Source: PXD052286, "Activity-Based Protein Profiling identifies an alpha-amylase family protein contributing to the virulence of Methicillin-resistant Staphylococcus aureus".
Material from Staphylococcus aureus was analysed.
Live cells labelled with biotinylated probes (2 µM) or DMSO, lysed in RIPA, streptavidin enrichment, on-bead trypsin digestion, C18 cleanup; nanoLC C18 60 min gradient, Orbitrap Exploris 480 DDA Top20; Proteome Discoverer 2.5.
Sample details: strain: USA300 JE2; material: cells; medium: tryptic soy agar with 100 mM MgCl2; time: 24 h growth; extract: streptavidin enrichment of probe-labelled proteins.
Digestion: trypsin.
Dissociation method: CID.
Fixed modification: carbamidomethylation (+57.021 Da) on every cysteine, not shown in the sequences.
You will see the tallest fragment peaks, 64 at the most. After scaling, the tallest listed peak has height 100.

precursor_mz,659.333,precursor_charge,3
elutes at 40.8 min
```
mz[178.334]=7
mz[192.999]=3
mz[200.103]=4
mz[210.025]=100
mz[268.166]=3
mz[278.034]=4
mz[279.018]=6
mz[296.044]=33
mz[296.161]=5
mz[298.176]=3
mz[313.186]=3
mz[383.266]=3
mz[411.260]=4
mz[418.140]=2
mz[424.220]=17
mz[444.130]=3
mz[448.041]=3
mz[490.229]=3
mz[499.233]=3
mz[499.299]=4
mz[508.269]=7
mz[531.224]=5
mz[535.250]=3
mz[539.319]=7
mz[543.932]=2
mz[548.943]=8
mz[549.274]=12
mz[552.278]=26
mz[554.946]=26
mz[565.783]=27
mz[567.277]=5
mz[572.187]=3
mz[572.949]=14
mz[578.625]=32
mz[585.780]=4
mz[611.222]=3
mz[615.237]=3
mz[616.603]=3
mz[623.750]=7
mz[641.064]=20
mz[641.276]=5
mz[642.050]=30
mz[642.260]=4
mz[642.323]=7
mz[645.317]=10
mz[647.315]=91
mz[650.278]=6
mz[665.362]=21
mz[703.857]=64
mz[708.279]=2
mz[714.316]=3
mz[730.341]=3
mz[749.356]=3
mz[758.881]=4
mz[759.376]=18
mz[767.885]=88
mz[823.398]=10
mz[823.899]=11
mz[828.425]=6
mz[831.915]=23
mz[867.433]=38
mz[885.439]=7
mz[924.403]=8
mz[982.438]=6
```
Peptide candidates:
1. ELAQQLYDAANHLSQFK: probable, 90%
PTMs: none
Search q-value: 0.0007
Residues whose order the peaks leave open: E1-L2, A9-K17
Fragment matches:
```
mz[178.334]=7 "unknown"
mz[192.999]=3 "unknown"
mz[200.103]=4 "int(AQ)"
mz[210.025]=100 "unknown"
mz[268.166]=3 "unknown"
mz[278.034]=4 "unknown"
mz[279.018]=6 "unknown"
mz[296.044]=33 "unknown"
mz[296.161]=5 "b3-H2O+"
mz[298.176]=3 "unknown"
mz[313.186]=3 "int(LAQ)"
mz[383.266]=3 "unknown"
mz[411.260]=4 "unknown"
mz[418.140]=2 "unknown"
mz[424.220]=17 "b4-H2O+"
mz[444.130]=3 "unknown"
mz[448.041]=3 "unknown"
mz[490.229]=3 "unknown"
mz[499.233]=3 "unknown"
mz[499.299]=4 "unknown"
mz[508.269]=7 "y9++"
mz[531.224]=5 "unknown"
mz[535.250]=3 "unknown"
mz[539.319]=7 "unknown"
mz[543.932]=2 "unknown"
mz[548.943]=8 "unknown"
mz[549.274]=12 "unknown"
mz[552.278]=26 "b5-H2O+"
mz[554.946]=26 "y14+++"
mz[565.783]=27 "y10++"
mz[567.277]=5 "unknown"
mz[572.187]=3 "unknown"
mz[572.949]=14 "unknown"
mz[578.625]=32 "y15+++"
mz[585.780]=4 "unknown"
mz[611.222]=3 "unknown"
mz[615.237]=3 "unknown"
mz[616.603]=3 "unknown"
mz[623.750]=7 "unknown"
mz[641.064]=20 "unknown"
mz[641.276]=5 "unknown"
mz[642.050]=30 "unknown"
mz[642.260]=4 "unknown"
mz[642.323]=7 "unknown"
mz[645.317]=10 "unknown"
mz[647.315]=91 "y11++"
mz[650.278]=6 "unknown"
mz[665.362]=21 "b6-H2O+"
mz[703.857]=64 "y12++"
mz[708.279]=2 "unknown"
mz[714.316]=3 "unknown"
mz[730.341]=3 "unknown"
mz[749.356]=3 "unknown"
mz[758.881]=4 "y13-H2O++"
mz[759.376]=18 "y13-NH3++"
mz[767.885]=88 "y13++"
mz[823.398]=10 "y14-NH3++"
mz[823.899]=11 "y14-NH3++ 13C"
mz[828.425]=6 "b7-H2O+"
mz[831.915]=23 "y14++"
mz[867.433]=38 "y15++"
mz[885.439]=7 "unknown"
mz[924.403]=8 "unknown"
mz[982.438]=6 "unknown"
```